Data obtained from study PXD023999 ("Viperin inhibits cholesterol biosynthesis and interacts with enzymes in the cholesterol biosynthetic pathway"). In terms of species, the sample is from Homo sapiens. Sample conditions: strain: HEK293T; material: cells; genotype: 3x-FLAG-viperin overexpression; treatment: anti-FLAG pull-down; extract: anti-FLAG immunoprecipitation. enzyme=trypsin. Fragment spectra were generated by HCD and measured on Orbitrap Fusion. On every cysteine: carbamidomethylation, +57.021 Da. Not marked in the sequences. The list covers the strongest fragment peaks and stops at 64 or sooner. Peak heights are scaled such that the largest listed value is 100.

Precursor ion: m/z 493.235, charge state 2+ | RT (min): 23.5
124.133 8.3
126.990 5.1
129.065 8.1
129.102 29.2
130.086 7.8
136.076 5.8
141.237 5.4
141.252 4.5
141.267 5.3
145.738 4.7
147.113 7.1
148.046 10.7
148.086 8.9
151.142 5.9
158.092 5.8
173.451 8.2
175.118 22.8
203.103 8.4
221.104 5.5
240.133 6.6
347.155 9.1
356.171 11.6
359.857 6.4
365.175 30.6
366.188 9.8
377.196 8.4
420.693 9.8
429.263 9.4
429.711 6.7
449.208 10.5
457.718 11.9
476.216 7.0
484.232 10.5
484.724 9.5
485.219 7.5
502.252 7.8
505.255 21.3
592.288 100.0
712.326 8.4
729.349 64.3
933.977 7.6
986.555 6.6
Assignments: 175.118 = y1 +R, 377.196 = y3 +AM, 505.255 = y4 +Q, 592.288 = y5 +S, 729.349 = y6 +H, 365.175 = y6^2+, 457.718 = y8^2+ +GQ, 129.065 = b2 +AG, 158.092 = y1-NH3, 712.326 = y6-NH3, 356.171 = y6-H2O^2+, 420.693 = y7-NH3^2+, 449.208 = y8-NH3^2+, 484.232 = prec-H2O^2+, 484.724 = prec-NH3^2+
Candidate peptides:
#1 AGQHSQAMR [0.99]
Formula: C38H64N16O13S; Calculated mass: 984.4559 Da; Share of listed intensity explained: 61%; Bond coverage: 7 of 8; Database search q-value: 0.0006; Taxon: Homo sapiens; Measured neutral mass: 984.455 Da; Order not fixed by the main ion series: A7-M8